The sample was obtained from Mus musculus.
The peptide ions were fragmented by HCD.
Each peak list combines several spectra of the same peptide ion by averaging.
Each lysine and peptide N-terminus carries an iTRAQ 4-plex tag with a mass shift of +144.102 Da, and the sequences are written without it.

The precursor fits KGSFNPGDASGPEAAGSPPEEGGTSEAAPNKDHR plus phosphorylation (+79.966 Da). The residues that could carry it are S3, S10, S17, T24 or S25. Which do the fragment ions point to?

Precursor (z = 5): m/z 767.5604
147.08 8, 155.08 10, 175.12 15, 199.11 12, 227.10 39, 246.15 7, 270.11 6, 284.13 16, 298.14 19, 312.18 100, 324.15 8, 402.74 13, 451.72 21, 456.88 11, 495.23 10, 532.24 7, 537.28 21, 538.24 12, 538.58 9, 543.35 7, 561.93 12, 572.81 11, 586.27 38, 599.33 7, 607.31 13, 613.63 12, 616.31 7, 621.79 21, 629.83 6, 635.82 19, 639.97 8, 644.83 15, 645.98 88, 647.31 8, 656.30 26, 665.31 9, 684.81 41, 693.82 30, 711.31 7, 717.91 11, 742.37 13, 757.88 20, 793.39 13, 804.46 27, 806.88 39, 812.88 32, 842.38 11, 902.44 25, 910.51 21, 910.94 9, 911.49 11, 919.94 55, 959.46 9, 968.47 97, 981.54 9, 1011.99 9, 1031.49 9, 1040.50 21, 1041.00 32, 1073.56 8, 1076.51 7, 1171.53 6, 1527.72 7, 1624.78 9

The modified residue is S3: KGS(+79.97)FNPGDASGPEAAGSPPEEGGTSEAAPNKDHR. Compatible with b5 2+ at 451.72, b8 2+ at 586.27 and b5 at 902.44: S3. Not compatible: S10. b8 2+ at 586.27, b11 2+ at 693.82 and b5 at 902.44 can be explained by S3 but not by S17. Ion evidence (y17 3+ at 645.98, y16 2+ at 919.94 and y17 2+ at 968.47) fits S3, not T24.

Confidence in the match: very high
Peak identities: 312.18 -> y2, 968.47 -> y17 2+, 645.98 -> y17 3+, 919.94 -> y16 2+, 684.81 -> b11-H2O 2+, 227.10 -> PE internal, 806.88 -> b13 2+, 586.27 -> b8 2+, 1041.00 -> y19 2+ isotope, 693.82 -> b11 2+, 804.46 -> b5-H3PO4, 656.30 -> b10-H2O 2+, 902.44 -> b5, 1040.50 -> y19 2+, 451.72 -> b5 2+, 537.28 -> b8-H3PO4 2+, 621.79 -> b9 2+, 910.51 -> y6, 757.88 -> b13-H3PO4 2+, 298.14 -> PEA internal, 284.13 -> GPE internal, 644.83 -> b11-H3PO4 2+, 175.12 -> y1, 402.74 -> b5-H3PO4 2+, 793.39 -> b14-H3PO4 2+, 613.63 -> y16 3+, 199.11 -> PE-CO internal, 572.81 -> b9-H3PO4 2+, 842.38 -> b14 2+, 155.08 -> PG internal, 959.46 -> y17-H2O 2+, 1011.99 -> y18 2+, 910.94 -> y16-H2O 2+, 981.54 -> y7, 665.31 -> b10 2+, 1031.49 -> y19-H2O 2+, 324.15 -> PPE internal, 1073.56 -> b8-H3PO4, 599.33 -> PNKD internal, 616.31 -> b10-H3PO4 2+, 543.35 -> b3-H3PO4, 1171.53 -> b8, 270.11 -> PGD internal